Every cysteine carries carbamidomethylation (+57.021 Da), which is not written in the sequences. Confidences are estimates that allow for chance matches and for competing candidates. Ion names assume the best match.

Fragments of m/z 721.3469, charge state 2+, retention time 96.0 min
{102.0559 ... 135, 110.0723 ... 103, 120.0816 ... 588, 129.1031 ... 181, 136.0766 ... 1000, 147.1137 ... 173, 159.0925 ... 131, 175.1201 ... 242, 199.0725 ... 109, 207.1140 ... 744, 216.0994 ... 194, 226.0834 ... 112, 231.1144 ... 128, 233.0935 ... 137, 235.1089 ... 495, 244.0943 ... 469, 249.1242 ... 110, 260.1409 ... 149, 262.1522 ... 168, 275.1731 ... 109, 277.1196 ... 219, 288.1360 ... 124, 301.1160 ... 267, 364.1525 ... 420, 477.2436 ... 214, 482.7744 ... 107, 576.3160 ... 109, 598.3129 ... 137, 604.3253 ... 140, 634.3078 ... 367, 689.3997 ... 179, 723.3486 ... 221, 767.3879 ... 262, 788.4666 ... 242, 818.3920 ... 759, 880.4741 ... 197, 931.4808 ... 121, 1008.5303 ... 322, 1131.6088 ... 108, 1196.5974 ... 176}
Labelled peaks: 147.1137 -> y1 +K | 634.3078 -> y6 | 818.3920 -> y8 +PS | 931.4808 -> y9 +L | 235.1089 -> b2 +SF | 364.1525 -> b3 +E | 129.1031 -> y1-H2O | 207.1140 -> a2 | 102.0559 -> imm(E) | 120.0816 -> imm(F)
Call: SFEFLPSPTSDSK
How sure: very strong
Modifications: none | Molecular formula: C65H96N14O23 | Calculated monoisotopic mass: 1440.6773 Da | Mass error: +1.4 ppm | Bonds covered: 6 of 12 | Organism: Candida albicans | Measured neutral mass: 1440.679 Da | Order not shown by the fragments: S1-F2, P6-S7, P8-S12

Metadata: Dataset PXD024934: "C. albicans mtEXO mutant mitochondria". Sampled organism(s): Candida albicans. Recorded for this sample: material: isolated mitochondria; extract: FASP trypsin digest. The proteins were cleaved with trypsin. Measured on LTQ Orbitrap Elite (HCD).